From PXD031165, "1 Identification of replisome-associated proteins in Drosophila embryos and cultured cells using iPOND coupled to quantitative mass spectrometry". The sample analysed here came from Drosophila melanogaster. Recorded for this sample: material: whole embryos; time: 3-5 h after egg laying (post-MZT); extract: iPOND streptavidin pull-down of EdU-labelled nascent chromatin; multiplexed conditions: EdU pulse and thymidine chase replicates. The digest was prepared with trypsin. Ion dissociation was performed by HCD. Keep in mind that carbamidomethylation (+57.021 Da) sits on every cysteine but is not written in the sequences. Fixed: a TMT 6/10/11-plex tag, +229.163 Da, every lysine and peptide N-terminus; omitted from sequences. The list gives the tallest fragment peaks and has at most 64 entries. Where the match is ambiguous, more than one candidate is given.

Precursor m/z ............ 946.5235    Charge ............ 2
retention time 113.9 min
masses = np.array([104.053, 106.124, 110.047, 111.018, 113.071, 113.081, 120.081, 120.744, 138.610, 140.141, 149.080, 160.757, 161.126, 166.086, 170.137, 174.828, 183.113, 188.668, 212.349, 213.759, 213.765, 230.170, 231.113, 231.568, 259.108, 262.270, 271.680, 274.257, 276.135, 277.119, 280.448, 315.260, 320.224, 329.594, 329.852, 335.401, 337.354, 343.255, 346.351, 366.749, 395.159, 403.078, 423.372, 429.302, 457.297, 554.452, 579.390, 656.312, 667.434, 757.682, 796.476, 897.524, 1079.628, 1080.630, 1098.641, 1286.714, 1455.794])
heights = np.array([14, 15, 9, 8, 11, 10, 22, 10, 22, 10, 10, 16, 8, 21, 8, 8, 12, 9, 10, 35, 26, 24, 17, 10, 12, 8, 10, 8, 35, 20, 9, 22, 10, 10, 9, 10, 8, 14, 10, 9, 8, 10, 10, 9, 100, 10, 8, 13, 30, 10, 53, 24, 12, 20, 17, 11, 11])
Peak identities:
b2	457.297
b5	796.476
y2-H2O	276.135
b4	667.434
tag ion	230.170
b6	897.524
a1	315.260
imm(F)	120.081
y1	166.086
y2-NH3	277.119
imm(M)	104.053
b1	343.255
b8-H2O	1079.628
a2	429.302
Assignment: LNPLETLSLLSGMQF, very likely, 90%
Modifications: only the fixed ones; Calculated monoisotopic mass: 1891.0328 Da; Mass error: -0.2 ppm; Explained intensity: 44%; Backbone bonds with an ion: 6 of 14; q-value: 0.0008; Protein: Protein dead ringer (retn, Q24573); Position in protein: 774-788; Organism: Drosophila melanogaster; Residues the ladder does not order: P3-L4, L7-Q14